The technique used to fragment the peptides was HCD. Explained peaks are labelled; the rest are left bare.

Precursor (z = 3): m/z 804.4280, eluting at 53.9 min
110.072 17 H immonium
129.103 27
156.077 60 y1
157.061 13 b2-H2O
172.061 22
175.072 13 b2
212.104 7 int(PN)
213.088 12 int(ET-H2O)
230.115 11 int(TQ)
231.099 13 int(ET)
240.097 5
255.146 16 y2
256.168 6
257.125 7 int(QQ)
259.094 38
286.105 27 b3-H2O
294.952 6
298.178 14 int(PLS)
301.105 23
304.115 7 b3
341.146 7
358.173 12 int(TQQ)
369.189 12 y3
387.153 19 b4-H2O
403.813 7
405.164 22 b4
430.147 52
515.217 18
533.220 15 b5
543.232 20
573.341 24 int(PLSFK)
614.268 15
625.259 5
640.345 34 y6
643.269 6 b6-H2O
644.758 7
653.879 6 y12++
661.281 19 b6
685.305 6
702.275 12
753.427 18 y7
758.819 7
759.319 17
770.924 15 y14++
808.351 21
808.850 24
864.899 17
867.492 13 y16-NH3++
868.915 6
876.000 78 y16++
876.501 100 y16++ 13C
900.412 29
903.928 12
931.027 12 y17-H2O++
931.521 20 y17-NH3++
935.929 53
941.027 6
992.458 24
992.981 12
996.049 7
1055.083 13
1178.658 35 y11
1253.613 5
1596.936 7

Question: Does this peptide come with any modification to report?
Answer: No modifications to list.

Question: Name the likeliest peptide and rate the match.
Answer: SSETQQPLSFKPNTLIGTLNVH
Match confidence: confident
Runners-up: none

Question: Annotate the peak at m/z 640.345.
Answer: You are looking at y6 at m/z 640.345, which corresponds to the last 6 residues (GTLNVH), charge 1+.

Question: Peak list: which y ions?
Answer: y1, y2, y3, y6, y7, y11, y12, y14 and y16.

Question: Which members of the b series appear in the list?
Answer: b2, b3, b4, b5 and b6.

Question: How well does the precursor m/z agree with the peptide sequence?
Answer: Error +5.4 ppm vs. calculated m/z 804.4237.